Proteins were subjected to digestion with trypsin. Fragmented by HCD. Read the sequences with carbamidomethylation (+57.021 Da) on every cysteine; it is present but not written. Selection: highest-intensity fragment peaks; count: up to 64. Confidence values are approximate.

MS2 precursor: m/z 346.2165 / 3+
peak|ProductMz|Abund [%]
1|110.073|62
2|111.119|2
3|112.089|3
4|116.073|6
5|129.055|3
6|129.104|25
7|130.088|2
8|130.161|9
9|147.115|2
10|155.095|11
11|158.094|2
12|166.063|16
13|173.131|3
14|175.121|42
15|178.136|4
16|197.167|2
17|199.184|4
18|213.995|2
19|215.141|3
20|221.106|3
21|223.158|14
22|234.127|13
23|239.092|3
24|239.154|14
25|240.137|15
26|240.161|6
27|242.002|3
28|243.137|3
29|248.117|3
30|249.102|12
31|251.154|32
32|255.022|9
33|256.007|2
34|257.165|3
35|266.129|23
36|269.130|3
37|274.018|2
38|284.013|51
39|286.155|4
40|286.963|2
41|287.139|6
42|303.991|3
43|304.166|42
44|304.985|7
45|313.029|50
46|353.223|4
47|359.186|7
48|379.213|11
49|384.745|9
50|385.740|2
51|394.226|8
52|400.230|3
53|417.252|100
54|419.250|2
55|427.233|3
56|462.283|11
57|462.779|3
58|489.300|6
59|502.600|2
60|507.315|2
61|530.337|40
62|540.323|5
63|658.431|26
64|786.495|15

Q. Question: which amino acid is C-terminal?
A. R, that is, arginine.

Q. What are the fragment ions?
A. 417.252 y3, 110.073 immonium H, 175.121 y1, 304.166 y2, 530.337 y4, 251.154 b2, 658.431 y5, 266.129 internal HQ, 786.495 y6, 223.158 a2, 379.213 b3, 462.283 y7++, 384.745 y6-H2O++, 394.226 internal HQK, 489.300 b4-H2O, 287.139 y2-NH3, 286.155 y2-H2O, 215.141 internal LE-CO, 243.137 internal LE, 257.165 internal QK, 112.089 immonium R-NH3, 158.094 y1-NH3, 507.315 b4

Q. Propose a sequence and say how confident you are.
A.
* LHQKLLER (99%)